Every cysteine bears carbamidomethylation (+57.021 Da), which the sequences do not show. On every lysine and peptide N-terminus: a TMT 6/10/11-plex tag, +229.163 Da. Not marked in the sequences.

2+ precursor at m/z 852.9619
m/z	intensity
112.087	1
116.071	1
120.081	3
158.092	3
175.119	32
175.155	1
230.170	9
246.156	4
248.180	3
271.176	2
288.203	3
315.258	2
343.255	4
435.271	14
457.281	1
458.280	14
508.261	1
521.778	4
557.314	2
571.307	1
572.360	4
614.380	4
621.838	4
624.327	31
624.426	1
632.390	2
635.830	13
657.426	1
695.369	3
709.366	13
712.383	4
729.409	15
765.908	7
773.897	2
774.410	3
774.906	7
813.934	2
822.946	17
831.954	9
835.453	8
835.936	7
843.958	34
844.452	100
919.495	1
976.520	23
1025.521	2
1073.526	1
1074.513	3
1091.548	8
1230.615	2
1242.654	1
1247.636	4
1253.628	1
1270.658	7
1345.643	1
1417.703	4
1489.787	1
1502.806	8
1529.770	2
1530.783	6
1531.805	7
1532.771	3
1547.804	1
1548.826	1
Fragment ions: 175.119 = y1 +R | 288.203 = y2 +I | 435.271 = y3 +F | 919.495 = y8 | 976.520 = y9 +G | 1091.548 = y10 +D | 1247.636 = y11 +R | 624.327 = y11^2 | 343.255 = b1 +I | 458.280 = b2 +D | 614.380 = b3 +R | 729.409 = b4 +D | 521.778 = b8^2 | 571.307 = b9^2 +V | 1270.658 = b10 +E | 635.830 = b10^2 | 709.366 = b11^2 +F | 765.908 = b12^2 +I | 158.092 = y1-17 | 271.176 = y2-17 | 774.410 = y6-17 | 1073.526 = y10-18 | 1074.513 = y10-17 | 1230.615 = y11-17 | 1345.643 = y12-17 | 712.383 = b4-17 | 1025.521 = b8-17 | 1253.628 = b10-17 | 315.258 = a1 | 1242.654 = a10 | 843.958 = p-18^2 | 844.452 = p-17^2 | 112.087 = R-17 immonium | 120.081 = F immonium | 230.170 = cleaved tag
What it could be:
  IDRDGAGQVEFIR | very strong
Mods: only the fixed ones
Chemical formula: C71[13C]4H122N21[15N]O23
Mass error: -3.8 ppm
Bonds covered: 10 of 12
Source protein: TonB-dependent receptor (D0Y83_06845, A0A5P6NFF2)
Measured neutral mass: 1703.909 Da
Order not fixed by the main ion series: A6-Q8

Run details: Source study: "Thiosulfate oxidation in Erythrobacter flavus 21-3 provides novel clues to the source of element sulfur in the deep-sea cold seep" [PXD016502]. The sample was sourced from Qipengyuania flava. The study asks how the cold-seep bacterium Erythrobacter flavus 21-3, which lacks the Sox complex, oxidises thiosulfate and makes zero-valent sulfur. TMT proteomics compared cells grown in 2216E medium with or without 40 mM thiosulfate, harvested at 18 h and 36 h, in three biological replicates. Candidate genes were then tested with knockout mutants. Experimental condition: strain: 21-3; genome: CP032228; material: cells; genotype: wild type; medium: 2216E marine broth in artificial seawater. Enzyme used for proteolysis: trypsin. Mass spectrometer: Q Exactive Plus. Fragmentation method: HCD.